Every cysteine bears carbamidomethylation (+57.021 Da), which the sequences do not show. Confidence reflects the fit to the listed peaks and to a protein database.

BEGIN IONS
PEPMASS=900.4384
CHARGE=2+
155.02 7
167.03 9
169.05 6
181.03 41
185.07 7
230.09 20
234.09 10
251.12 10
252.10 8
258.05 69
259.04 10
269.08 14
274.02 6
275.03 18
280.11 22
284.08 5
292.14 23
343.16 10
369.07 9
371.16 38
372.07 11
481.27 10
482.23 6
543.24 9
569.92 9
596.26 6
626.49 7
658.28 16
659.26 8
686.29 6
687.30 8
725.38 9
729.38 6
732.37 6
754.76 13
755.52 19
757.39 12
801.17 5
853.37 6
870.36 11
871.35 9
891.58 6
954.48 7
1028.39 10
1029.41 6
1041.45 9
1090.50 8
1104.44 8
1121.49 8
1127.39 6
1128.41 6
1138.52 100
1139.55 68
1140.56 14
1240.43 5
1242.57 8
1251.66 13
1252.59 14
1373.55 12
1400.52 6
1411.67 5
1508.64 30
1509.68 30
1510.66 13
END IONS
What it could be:
- YQPCLPSTQEDVINK(+8.01) [near certain, 99%]
Molecular formula: C71[13C]6H122N18[15N]2O27S
Theoretical neutral mass: 1798.8651 Da
Precursor mass error: -1.6 ppm
Explained intensity: 49%
Backbone bonds with an ion: 12 of 14
Source protein: Elongation factor G, mitochondrial (GFM1, Q96RP9)
Taxon: Homo sapiens
Precursor neutral mass: 1798.862 Da
Order taken from the database: Y1-Q2, V12-I13
Fragment assignments: y1 = 155.02 | y2-H2O = 251.12 | y2 = 269.08 | b2-H2O = 274.02 | b2-NH3 = 275.03 | b2 = 292.14 | b3-H2O = 371.16 | y4 = 481.27 | y10^2 = 569.92 | y5 = 596.26 | y11^2 = 626.49 | y6 = 725.38 | y13^2 = 754.76 | y7 = 853.37 | precursor-H2O^2 = 891.58 | y8 = 954.48 | y9 = 1041.45 | y10-NH3 = 1121.49 | y10 = 1138.52 | y10 13C = 1139.55 | y11 = 1251.66 | b12-H2O = 1400.52 | y12 = 1411.67 | y13 = 1508.64 | y13 13C = 1509.68

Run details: Material from Homo sapiens was analysed. Note that the instrument was Orbitrap Fusion. Fragment masses are of low resolution, good to about 0.5 m/z.